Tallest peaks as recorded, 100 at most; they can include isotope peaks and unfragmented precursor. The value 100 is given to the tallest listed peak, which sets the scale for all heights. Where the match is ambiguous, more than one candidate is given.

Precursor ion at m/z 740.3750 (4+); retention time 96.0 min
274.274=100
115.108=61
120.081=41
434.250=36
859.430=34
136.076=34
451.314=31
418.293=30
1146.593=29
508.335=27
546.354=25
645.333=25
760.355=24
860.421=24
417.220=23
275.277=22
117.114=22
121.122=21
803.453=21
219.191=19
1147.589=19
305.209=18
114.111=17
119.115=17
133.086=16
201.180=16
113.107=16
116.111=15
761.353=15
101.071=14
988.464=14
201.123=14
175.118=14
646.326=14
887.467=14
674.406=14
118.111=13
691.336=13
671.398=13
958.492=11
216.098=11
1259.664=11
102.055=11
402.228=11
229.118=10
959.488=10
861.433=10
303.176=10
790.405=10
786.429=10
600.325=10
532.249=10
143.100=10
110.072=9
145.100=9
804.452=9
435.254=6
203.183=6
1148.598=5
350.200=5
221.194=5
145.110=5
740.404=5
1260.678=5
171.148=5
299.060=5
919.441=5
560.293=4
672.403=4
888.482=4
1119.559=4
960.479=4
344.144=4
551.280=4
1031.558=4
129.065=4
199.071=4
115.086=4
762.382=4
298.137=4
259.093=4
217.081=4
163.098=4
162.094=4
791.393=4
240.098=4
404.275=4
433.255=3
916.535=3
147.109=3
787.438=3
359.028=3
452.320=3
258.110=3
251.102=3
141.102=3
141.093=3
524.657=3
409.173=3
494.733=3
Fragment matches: 451.314 y1; 508.335 y2; 671.398 y3; 786.429 y4; 887.467 y5; 434.250 b1; 691.336 b3; 790.405 b4; 919.441 b5; 1119.559 b7; 988.464 b6-H2O; 101.071 Q immonium; 102.055 E immonium; 136.076 Y immonium; 305.209 intact tag; 113.107 tag reporter; 114.111 tag reporter; 115.108 tag reporter; 116.111 tag reporter; 117.114 tag reporter; 118.111 tag reporter; 119.115 tag reporter; 121.122 tag reporter; 435.254 b1 M+1; 452.320 y1 M+1; 672.403 y3 M+1; 787.438 y4 M+1
Candidates, best first:
  (itraq8)-EPC(cam)VESLVSQYFQTVTDYGK(itraq8): confident
PTMs: an iTRAQ 8-plex tag on the N-terminus, carbamidomethylation on C3 and an iTRAQ 8-plex tag on K20
Chemical formula: C118[13C]14H204N30[15N]2O42S
Matched intensity: 35%
Backbone bonds with an ion: 10 of 19
Probably co-isolated: (itraq8)-LQQELDDLVVDLDNQR/3 at m/z 739.73, with 175.118 y1; 303.176 y2; 417.220 y3; 546.354 b2; 674.406 b3; 760.355 y6; 803.453 b4; 916.535 b5; 958.492 y8; 1031.558 b6; 1259.664 b8

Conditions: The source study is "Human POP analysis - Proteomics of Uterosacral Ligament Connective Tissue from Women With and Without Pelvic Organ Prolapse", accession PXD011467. Species sampled: Homo sapiens. Tissue ground in liquid nitrogen, extracted in SDS/DTT/Tris buffer at 95 °C with sonication, tryptic digestion, iTRAQ labelling, LC-MS/MS on a Q Exactive. Sample conditions: material: uterosacral ligament connective tissue. Proteolytic enzyme: trypsin. Spectra from Q Exactive.